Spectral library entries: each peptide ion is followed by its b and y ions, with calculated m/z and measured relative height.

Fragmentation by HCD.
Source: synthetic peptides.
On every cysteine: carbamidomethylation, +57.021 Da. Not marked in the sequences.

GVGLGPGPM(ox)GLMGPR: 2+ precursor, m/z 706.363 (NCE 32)
157.097 6 b2+
175.119 3 y1+
214.119 25 b3+
272.172 2 y2+
327.203 3 b4+
329.193 10 y3+
384.224 3 b5+
437.717 19 y8++
460.234 9 y4+
466.228 9 y9++
514.754 100 y10++
543.265 55 y11++
573.318 2 y5+
599.807 3 y12++
628.318 3 y13++
630.339 11 y6+
777.375 3 y7+
874.427 13 y8+
931.449 14 y9+
1028.502 28 y10+
1085.523 31 y11+
1255.629 3 y13+

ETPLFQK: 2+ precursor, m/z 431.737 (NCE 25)
147.113 4 y1+
231.098 9 b2+
275.171 5 y2+
316.692 100 y5++
367.216 2 y6++
422.240 21 y3+
535.324 9 y4+
632.377 53 y5+

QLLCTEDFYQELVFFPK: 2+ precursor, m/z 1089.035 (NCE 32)
147.113 10 y1+
242.150 62 b2+
244.166 100 y2+
355.234 62 b3+
391.234 55 y3+
515.265 6 b4+
538.302 48 y4+
616.312 1 b5+
637.371 24 y5+
745.355 3 b6+
750.455 17 y6+
781.382 3 y12++
860.382 5 b7+
879.497 14 y7+
1007.556 19 y8+
1170.619 26 y9+
1317.688 15 y10+
1427.615 2 b11+
1432.715 17 y11+
1561.757 9 y12+
1662.805 9 y13+
1822.836 5 y14+

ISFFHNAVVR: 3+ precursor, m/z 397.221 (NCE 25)
175.119 4 y1+
201.123 7 b2+
274.187 3 y2+
348.201 34 y6++
373.256 3 y3+
421.735 29 y7++
444.293 7 y4+
495.260 25 b4+
538.785 100 y9++
558.336 23 y5+
695.395 18 y6+
842.463 10 y7+

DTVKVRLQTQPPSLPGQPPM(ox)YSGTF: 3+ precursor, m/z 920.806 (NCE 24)
166.086 4 y1+
217.082 2 b2+
267.134 4 y2+
324.155 1 y3+
411.187 2 y4+
574.251 4 y5+
585.336 22 b10++
633.862 5 b11++
682.388 1 b12++
725.904 10 b13++
782.446 39 b14++
818.339 3 y7+
830.973 2 b15++
859.483 4 b16++
915.392 56 y8+
923.513 100 b17++
972.039 4 b18++
1094.083 4 b20++
1169.664 12 b10+
1175.615 3 b21++
1197.525 10 y11+
1219.131 2 b22++
1247.642 2 b23++

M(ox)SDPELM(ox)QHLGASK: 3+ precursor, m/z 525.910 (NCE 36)
147.113 48 y1+
234.145 51 y2+
235.075 66 b2+
305.182 19 y3+
306.677 10 y6++
350.102 34 b3+
362.203 83 y4+
444.224 21 y8++
475.287 48 y5+
500.766 25 y9++
565.287 17 y10++
612.346 39 y6+
613.814 100 y11++
740.405 26 y7+
887.440 28 y8+
1000.524 24 y9+
1129.567 4 y10+

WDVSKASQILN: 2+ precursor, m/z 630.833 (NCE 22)
133.061 13 y1+
246.145 32 y2+
302.114 48 b2+
359.229 8 y3+
401.182 21 b3+
451.722 20 b8++
487.287 4 y4+
488.214 7 b4+
508.264 80 b9++
564.806 69 b10++
574.320 4 y5+
616.309 8 b5+
645.357 3 y6+
687.346 7 b6+
773.452 5 y7+
774.378 11 b7+
860.484 27 y8+
902.437 40 b8+
959.552 30 y9+
1015.521 100 b9+
1074.579 14 y10+
1128.605 15 b10+

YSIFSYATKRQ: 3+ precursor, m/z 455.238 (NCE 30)
147.076 2 y1+
251.103 29 b2+
302.182 4 y5++
303.178 6 y2+
383.714 16 y6++
427.230 32 y7++
431.272 9 y3+
500.764 100 y8++
532.320 29 y4+
557.306 37 y9++
600.822 57 y10++
603.357 35 y5+
766.421 28 y6+
853.453 50 y7+
1000.521 29 y8+

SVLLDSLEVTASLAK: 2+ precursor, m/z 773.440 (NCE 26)
147.113 3 y1+
187.108 44 b2+
218.150 5 y2+
300.192 71 b3+
331.234 3 y3+
413.276 11 b4+
418.266 10 y4+
489.303 8 y5+
528.303 6 b5+
590.351 21 y6+
615.335 5 b6+
623.848 4 y12++
680.390 10 y13++
689.419 21 y7+
728.419 2 b7+
818.462 50 y8+
857.461 2 b8+
931.546 22 y9+
956.530 2 b9+
1018.578 42 y10+
1133.605 100 y11+
1246.689 53 y12+
1359.773 19 y13+

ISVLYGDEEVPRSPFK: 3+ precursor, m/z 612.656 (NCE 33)
147.113 12 y1+
201.123 40 b2+
294.181 2 y2+
300.192 36 b3+
366.214 3 y6++
391.234 7 y3+
413.276 4 b4+
415.748 4 y7++
478.266 5 y4+
480.269 2 y8++
544.790 14 y9++
602.304 9 y10++
630.815 52 y11++
634.367 4 y5+
712.346 100 y12++
731.420 89 y6+
768.888 45 y13++
818.422 15 y14++
830.488 20 y7+
861.938 21 y15++
959.531 13 y8+
1088.573 10 y9+
1203.600 6 y10+
1260.622 27 y11+
1423.685 12 y12+
1536.769 1 y13+

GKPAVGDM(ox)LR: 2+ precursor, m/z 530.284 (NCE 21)
186.124 32 b2+
354.214 2 b4+
435.238 2 y3+
437.726 100 y8++
453.282 6 b5+
607.287 12 y5+
625.330 1 b7+
706.355 6 y6+
777.392 3 y7+
874.445 53 y8+

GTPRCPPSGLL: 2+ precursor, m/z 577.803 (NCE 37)
132.102 30 y1+
159.076 11 b2+
245.186 14 y2+
256.129 5 b3+
335.160 10 b6++
412.230 13 b4+
455.714 4 b9++
486.292 6 y5+
498.768 5 y9++
572.261 17 b5+
583.345 16 y6+
669.314 5 b6+
743.376 3 y7+
853.398 15 b8+
910.420 100 b9+
996.530 58 y9+
1023.504 16 b10+